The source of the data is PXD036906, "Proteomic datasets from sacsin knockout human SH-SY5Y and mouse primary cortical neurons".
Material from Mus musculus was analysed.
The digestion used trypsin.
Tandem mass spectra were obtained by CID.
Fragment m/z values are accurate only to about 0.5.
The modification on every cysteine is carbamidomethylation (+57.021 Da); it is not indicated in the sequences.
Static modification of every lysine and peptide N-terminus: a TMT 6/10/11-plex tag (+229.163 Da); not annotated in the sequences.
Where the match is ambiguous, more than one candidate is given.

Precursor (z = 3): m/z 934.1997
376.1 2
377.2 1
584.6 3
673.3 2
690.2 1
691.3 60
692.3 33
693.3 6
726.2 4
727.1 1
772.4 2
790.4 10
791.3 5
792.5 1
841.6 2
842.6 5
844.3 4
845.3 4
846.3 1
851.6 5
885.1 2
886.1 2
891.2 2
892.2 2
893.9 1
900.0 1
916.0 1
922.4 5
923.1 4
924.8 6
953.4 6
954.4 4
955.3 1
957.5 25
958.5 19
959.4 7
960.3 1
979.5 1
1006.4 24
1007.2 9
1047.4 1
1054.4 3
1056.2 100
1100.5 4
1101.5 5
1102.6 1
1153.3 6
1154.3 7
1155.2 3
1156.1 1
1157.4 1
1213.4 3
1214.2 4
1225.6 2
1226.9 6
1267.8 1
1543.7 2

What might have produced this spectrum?
* QLIFIIPGNPGYSAFYVPFAK	high

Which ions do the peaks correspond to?
376.1	y1
691.3	y4
790.4	y5
953.4	y6
1100.5	y7
845.3	y13++
922.4	y15++
844.3	b5
957.5	b6
1054.4	b7
1225.6	b9
1006.4	b16++
692.3	y4 13C
791.3	y5 13C
954.4	y6 13C
958.5	b6 13C